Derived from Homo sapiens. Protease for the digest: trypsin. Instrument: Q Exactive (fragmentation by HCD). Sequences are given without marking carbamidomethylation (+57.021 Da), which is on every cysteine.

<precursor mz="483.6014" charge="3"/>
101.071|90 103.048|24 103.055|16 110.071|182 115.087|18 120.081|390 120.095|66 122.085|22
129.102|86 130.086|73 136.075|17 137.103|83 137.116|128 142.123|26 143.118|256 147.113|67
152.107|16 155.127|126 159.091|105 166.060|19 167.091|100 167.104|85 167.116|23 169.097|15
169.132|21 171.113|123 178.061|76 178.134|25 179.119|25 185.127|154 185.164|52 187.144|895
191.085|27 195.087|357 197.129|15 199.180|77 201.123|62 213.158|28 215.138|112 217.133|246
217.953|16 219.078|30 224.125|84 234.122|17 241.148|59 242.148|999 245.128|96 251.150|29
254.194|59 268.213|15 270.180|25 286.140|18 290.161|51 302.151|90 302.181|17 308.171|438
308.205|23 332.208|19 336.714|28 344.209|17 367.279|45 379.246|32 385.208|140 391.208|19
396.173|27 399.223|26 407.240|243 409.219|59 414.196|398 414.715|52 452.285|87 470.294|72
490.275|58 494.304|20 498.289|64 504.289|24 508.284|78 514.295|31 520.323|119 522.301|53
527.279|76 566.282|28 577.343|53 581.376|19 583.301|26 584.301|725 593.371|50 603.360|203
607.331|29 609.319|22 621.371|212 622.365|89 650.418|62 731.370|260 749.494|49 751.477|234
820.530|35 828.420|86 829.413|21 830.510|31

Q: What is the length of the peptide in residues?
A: Its length is 14 residues.

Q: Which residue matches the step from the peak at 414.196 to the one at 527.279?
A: The spacing comes out at 113.083. That corresponds to leucine or isoleucine (L/I), residue mass 113.084.

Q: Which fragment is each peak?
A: 242.148 y2+, 187.144 internal LT-CO, 584.301 y6+, 308.171 b3+, 414.196 y4+, 120.081 immonium F, 195.087 b2+, 731.370 y7+, 143.118 internal GI-CO, 217.133 internal PF-CO, 407.240 b4+, 621.371 b6+, 603.360 b6-H2O+, 110.071 immonium H, 185.127 y1+, 171.113 internal GI, 520.323 b5+, 215.138 internal LT, 167.091 a2+, 245.128 internal PF, 302.151 internal PFG, 828.420 y8+, 527.279 y5+, 185.164 internal LV-CO, 414.715 y8++, 290.161 b3-H2O+, 593.371 a6+, 379.246 a4+, 251.150 internal HL, 213.158 internal LV, 167.116 y1-H2O+, 286.140 internal IGD, 302.181 b6-H2O++, 197.129 internal LT-H2O

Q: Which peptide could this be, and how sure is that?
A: GHLVLTPFGIGDGR(+10.01) - almost certain

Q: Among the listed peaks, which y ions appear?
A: y1, y2, y4, y5, y6, y7 and y8.